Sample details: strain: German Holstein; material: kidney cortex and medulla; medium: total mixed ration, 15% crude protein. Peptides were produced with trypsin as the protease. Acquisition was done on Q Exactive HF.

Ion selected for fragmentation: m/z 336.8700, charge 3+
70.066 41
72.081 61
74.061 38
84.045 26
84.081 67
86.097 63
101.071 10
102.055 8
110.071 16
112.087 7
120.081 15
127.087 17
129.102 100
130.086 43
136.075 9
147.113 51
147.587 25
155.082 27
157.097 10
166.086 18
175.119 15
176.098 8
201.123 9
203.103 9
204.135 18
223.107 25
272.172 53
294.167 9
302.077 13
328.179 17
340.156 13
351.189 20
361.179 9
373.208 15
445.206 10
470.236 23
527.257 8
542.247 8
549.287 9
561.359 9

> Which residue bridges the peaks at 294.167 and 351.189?
Gap: 57.022 | Match: glycine (G) | Residue mass: 57.021

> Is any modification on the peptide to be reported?
No, nothing to report.

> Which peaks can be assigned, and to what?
[(147.113, "y1"), (74.061, "y1^2"), (561.359, "y5"), (294.167, "b2"), (147.587, "b2^2"), (351.189, "b3"), (176.098, "b3^2"), (549.287, "b5"), (129.102, "y1-H2O"), (130.086, "y1-NH3"), (373.208, "b7-H2O^2"), (127.087, "int GP-CO"), (155.082, "int GP"), (201.123, "int TV"), (70.066, "immonium P"), (72.081, "immonium V"), (84.081, "immonium K-NH3"), (86.097, "immonium L/I"), (110.071, "immonium H"), (112.087, "immonium R-NH3")]

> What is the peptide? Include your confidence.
{"RHGPTITVK": 0.99}

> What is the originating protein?
Protein AMBP (AMBP, P00978), residues 141 to 149 (not unique: other genes encoding it, 1).

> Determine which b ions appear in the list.
b2, b3 and b5.

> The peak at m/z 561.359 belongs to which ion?
The peak at m/z 561.359 is y5: the last 5 residues (TITVK), charge 1+.

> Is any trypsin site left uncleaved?
Missed after R1; count 1.